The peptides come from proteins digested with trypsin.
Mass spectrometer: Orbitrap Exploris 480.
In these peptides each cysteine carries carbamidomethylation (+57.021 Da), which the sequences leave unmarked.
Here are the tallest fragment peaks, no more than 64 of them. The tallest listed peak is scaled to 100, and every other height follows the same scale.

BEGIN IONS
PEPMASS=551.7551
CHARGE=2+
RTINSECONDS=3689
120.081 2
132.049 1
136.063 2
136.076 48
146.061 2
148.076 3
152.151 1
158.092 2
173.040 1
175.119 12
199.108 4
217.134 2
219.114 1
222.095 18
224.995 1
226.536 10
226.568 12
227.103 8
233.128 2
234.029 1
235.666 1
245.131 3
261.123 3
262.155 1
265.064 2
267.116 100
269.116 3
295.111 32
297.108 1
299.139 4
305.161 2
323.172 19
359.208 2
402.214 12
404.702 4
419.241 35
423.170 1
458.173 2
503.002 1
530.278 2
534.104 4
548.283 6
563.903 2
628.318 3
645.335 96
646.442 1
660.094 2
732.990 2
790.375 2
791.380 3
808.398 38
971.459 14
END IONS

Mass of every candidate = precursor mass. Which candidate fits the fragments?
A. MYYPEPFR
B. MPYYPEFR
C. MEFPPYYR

A, that is, MYYPEPFR. Tally of matched b and y ions: 10 for A, 3 for B and 2 for C.

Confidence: high
Explained peaks: 120.081 (imm. F) | 136.076 (imm. Y) | 158.092 (y1-NH3) | 175.119 (y1) | 199.108 (int PE-CO) | 227.103 (int PE) | 233.128 (int YP-CO) | 261.123 (int YP) | 267.116 (a2) | 295.111 (b2) | 305.161 (y2-NH3) | 323.172 (y5(2+)) | 402.214 (y3-NH3) | 404.702 (y6(2+)) | 419.241 (y3) | 458.173 (b3) | 548.283 (y4) | 645.335 (y5) | 791.380 (y6-NH3) | 808.398 (y6) | 971.459 (y7)